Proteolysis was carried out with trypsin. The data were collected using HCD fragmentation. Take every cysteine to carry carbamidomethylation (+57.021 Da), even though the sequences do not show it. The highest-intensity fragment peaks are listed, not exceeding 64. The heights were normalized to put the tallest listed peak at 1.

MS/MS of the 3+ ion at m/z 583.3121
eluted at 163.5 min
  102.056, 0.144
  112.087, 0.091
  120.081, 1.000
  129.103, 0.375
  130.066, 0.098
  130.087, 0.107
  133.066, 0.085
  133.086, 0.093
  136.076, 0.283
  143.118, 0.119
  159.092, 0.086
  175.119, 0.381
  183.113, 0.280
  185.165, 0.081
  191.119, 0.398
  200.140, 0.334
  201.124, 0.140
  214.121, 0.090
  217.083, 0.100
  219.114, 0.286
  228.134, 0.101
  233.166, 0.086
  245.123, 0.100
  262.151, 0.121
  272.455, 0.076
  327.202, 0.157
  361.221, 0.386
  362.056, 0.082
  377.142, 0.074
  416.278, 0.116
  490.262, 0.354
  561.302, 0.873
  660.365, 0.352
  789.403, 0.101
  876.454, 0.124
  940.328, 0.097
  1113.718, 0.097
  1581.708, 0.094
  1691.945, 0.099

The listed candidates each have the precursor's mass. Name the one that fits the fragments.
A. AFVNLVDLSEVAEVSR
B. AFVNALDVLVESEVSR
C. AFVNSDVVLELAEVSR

A, peptide AFVNLVDLSEVAEVSR.

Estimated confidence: near certain, 99%
Interpreted peaks: 102.056: immonium E; 112.087: immonium R-17; 120.081: immonium F; 175.119: y1; 183.113: int. LS-18; 191.119: a2; 200.140: int. NL-28; 201.124: int. LS; 214.121: int. VN; 217.083: int. SE; 219.114: b2; 228.134: int. NL; 245.123: y2-17; 262.151: y2; 327.202: int. VNL; 361.221: y3; 490.262: y4; 561.302: y5; 660.365: y6; 789.403: y7; 876.454: y8